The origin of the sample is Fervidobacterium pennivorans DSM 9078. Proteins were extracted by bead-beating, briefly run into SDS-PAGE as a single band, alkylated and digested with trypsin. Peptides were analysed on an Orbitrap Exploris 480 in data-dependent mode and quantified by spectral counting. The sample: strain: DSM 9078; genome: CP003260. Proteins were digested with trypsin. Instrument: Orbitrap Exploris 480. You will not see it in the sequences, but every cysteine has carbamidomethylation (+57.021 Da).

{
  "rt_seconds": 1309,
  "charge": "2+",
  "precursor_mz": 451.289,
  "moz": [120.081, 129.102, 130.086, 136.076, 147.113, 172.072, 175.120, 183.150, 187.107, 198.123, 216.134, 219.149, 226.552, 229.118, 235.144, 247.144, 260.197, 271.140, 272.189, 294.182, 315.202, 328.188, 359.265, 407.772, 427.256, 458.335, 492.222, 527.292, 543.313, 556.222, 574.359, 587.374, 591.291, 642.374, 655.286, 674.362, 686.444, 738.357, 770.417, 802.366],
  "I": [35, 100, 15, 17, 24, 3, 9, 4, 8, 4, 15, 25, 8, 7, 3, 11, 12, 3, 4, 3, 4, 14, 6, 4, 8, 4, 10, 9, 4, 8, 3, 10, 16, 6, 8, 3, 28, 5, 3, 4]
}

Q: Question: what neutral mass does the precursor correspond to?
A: First m/z − 1.00728, then × 2: 900.563 Da.

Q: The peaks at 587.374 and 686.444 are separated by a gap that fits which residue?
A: The match is valine (V): gap 99.070, residue mass 99.068.

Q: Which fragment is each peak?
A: 129.102 y1-H2O | 130.086 y1-NH3 | 147.113 y1 | 198.123 b2-H2O | 216.134 b2 | 260.197 y2 | 315.202 b3 | 328.188 internal-VEV | 359.265 y3 | 407.772 y7 2+ | 427.256 internal-VEVV | 458.335 y4 | 543.313 b5 | 587.374 y5 | 686.444 y6

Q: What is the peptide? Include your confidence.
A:
1. SKVEVVIK (almost certain, 99%)

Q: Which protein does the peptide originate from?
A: SPOR domain-containing protein (Ferpe_1935, H9UEP1), residues 49 to 56.

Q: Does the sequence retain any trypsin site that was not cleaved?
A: The sequence shows 1: after K2.

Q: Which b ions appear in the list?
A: b2, b3 and b5.

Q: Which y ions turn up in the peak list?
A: y1, y2, y3, y4, y5, y6 and y7.